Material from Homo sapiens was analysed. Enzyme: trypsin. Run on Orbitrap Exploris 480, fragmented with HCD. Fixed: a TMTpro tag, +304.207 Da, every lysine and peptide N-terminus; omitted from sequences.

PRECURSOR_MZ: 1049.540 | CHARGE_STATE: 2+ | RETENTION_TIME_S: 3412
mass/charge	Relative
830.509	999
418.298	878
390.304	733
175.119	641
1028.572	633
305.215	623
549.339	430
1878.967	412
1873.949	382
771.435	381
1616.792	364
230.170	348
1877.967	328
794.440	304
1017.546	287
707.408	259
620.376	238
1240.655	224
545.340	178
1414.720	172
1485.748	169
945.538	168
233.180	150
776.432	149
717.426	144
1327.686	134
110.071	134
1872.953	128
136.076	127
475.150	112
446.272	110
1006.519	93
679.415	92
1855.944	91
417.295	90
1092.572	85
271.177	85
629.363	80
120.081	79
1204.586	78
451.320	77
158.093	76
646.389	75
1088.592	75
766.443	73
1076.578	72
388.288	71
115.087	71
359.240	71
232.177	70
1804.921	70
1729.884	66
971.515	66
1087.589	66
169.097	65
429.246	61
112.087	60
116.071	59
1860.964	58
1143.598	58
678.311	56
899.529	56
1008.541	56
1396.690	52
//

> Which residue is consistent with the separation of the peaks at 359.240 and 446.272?
A difference of 87.032 is observed; it matches serine (S), residue mass 87.032.

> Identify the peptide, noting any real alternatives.
* IMASSPDM[+15.9949]DLATVSALR (prob. 99%)

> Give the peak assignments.
830.51 = y8, 418.30 = b1, 390.30 = a1, 175.12 = y1, 1028.57 = y10-CH4SO, 305.22 = cleaved tag, 549.34 = b2, 1616.79 = y16-CH4SO, 794.44 = b5, 1017.55 = parent-CH4SO++, 707.41 = b4, 620.38 = b3, 1240.66 = y12-CH4SO, 545.34 = y5, 1414.72 = y14-CH4SO, 1485.75 = y15-CH4SO, 945.54 = y9, 776.43 = b5-H2O, 717.43 = y7, 1327.69 = y13-CH4SO, 475.15 = int(PDM[+15.9949]D), 446.27 = y4, 1006.52 = b7, 679.42 = a4, 1092.57 = y10, 271.18 = y2-NH3, 629.36 = y6-NH3, 1204.59 = b9-CH4SO, 158.09 = y1-NH3, 646.39 = y6, 766.44 = a5, 359.24 = y3, 429.25 = y4-NH3, 112.09 = Imm-R-NH3, 1143.60 = y11-CH4SO